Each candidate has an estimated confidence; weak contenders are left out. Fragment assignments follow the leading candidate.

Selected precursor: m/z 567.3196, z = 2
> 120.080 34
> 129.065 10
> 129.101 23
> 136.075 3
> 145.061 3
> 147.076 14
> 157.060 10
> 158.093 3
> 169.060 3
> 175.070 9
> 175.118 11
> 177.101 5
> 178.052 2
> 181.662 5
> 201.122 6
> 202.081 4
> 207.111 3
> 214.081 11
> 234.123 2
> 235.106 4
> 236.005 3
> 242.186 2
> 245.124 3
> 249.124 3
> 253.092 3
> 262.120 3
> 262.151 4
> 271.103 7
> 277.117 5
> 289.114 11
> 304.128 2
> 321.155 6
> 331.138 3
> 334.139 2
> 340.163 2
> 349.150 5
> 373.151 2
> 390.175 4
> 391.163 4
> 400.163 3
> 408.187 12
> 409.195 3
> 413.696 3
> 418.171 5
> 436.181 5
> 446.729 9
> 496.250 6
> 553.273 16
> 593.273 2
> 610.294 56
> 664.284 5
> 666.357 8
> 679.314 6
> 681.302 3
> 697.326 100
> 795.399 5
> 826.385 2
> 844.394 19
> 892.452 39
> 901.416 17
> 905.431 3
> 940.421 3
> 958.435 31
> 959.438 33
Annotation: 175.118 = y1 +R | 666.357 = y5 | 795.399 = y6 +E | 892.452 = y7 +P | 446.729 = y7 2+ | 242.186 = b2 +LK | 158.093 = y1-NH3 | 136.075 = imm(Y)
Best candidate: LKPESLYQR
Probability correct: 90%
Modifications: none
Calculated monoisotopic mass: 1132.6241 Da
Explained intensity: 13%
Cleavages seen: 4 of 8
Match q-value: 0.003
Species: Mycobacterium tuberculosis
Measured neutral mass: 1132.625 Da
Order taken from the database: L1-K2, S5-Q8

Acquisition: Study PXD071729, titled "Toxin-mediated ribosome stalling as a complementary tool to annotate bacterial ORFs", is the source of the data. Taxonomy: Mycobacterium tuberculosis H37Rv. Peptides were generated by digestion with trypsin. The instrument was Orbitrap Eclipse.